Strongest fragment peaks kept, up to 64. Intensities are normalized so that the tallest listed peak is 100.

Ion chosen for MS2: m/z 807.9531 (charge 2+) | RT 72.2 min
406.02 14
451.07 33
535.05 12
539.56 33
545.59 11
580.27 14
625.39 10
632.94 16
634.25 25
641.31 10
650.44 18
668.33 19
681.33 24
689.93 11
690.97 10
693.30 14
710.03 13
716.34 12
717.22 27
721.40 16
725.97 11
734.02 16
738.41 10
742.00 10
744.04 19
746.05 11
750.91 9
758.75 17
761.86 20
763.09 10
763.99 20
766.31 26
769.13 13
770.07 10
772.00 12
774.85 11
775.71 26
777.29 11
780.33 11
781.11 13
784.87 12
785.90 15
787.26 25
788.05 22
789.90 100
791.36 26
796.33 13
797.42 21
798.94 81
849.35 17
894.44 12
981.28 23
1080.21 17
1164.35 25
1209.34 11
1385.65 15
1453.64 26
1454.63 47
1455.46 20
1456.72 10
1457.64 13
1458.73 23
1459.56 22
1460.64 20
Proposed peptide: [TMTpro]-TEVSQWEK[TMTpro]
Confidence in the match: 99%
Lower-ranked matches: none close
Error: +0.4 ppm; Backbone bonds with an ion: 7 of 7; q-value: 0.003; Protein: WW domain-containing adapter protein with coiled-coil (WAC, Q9BTA9); Protein positions: 152-159; Protein's organism: Homo sapiens; Observed mass: 1613.892 Da; Order not shown by the fragments: none
Fragment ions: 406.02 -> b1 | 451.07 -> y1 | 535.05 -> b2 | 580.27 -> y2 | 634.25 -> b3 | 721.40 -> b4 | 766.31 -> y3 | 798.94 -> p-H2O++ | 849.35 -> b5 | 894.44 -> y4 | 981.28 -> y5 | 1080.21 -> y6 | 1164.35 -> b7 | 1209.34 -> y7

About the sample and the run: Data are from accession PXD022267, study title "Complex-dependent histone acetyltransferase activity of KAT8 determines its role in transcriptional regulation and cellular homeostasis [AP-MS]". Organism: Homo sapiens. The study examines how the acetyltransferase KAT8 acts within the NSL and MSL complexes in human cells. For this interactome part, FLAG-tagged NSL complex members (KANSL2, KANSL3, KAT8) were immunoprecipitated from THP-1 cells and compared with parental THP-1 cells, four replicates each, multiplexed with TMTpro. Conditions of this sample: strain: THP-1; material: cells, anti-FLAG immunoprecipitate; treatment: anti-FLAG pull-down; mixed bait: parental, FLAG-KANSL2, FLAG-KANSL3, FLAG-KAT8. Proteolysis was carried out with trypsin. Peptides were fragmented with CID and the spectra were recorded on Orbitrap Fusion Lumos. Fragments were measured at unit resolution, so match them within 0.5 m/z.